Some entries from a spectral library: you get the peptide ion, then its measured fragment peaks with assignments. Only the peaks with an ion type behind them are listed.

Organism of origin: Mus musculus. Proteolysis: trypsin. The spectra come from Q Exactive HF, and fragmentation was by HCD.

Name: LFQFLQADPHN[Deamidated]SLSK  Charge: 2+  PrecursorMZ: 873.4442
1. Ion at 120.081, int. 52.64 immonium F
2. Ion at 129.102, int. 46.19 y1-H2O
3. Ion at 130.086, int. 12.23 y1-NH3
4. Ion at 147.112, int. 11.45 y1
5. Ion at 233.164, int. 35.18 a2
6. Ion at 234.144, int. 7.40 y2
7. Ion at 242.150, int. 6.70 int. LQ
8. Ion at 261.158, int. 27.61 b2
9. Ion at 276.133, int. 28.64 int. FQ
10. Ion at 389.217, int. 50.44 b3
11. Ion at 434.260, int. 20.15 y4
12. Ion at 536.283, int. 11.09 b4
13. Ion at 549.284, int. 26.95 y5
14. Ion at 765.381, int. 9.89 y7-H2O
15. Ion at 783.396, int. 100.00 y7
16. Ion at 969.471, int. 9.50 y9
17. Ion at 1097.509, int. 19.43 y10
Assignment confidence: very high, 99%